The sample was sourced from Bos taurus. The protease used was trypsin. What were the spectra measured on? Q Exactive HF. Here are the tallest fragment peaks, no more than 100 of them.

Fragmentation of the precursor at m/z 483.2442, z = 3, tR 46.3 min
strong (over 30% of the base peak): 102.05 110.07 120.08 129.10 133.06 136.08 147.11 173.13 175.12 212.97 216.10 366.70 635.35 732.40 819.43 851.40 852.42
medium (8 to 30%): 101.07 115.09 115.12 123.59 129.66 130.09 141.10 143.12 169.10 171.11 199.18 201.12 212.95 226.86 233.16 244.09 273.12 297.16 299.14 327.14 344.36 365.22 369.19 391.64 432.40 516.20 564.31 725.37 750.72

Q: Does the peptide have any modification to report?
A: No reportable modification.

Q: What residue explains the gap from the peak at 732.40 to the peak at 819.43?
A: For a gap of 87.03, the match is serine (S), with residue mass 87.03.

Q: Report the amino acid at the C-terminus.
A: It is lysine (K).

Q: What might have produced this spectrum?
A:
1) DQSQGLSPAQAFAK, 99%

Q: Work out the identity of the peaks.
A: 101.07 (immonium Q); 120.08 (immonium F); 129.10 (y1-H2O); 130.09 (y1-NH3); 147.11 (y1); 201.12 (y2-NH3); 216.10 (a2); 244.09 (b2); 297.16 (int PAQ); 365.22 (y3); 366.70 (y7^2); 516.20 (b5); 564.31 (y5); 635.35 (y6); 732.40 (y7); 819.43 (y8)

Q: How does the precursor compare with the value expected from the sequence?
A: Compared with the calculated m/z (483.2440), the error amounts to +0.3 ppm.

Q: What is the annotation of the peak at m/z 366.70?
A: At m/z 366.70: y7^2, corresponding to the last 7 residues (PAQAFAK), charge 2+.

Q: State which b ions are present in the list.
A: b2 and b5.

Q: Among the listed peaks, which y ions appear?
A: y1, y3, y5, y6, y7 and y8.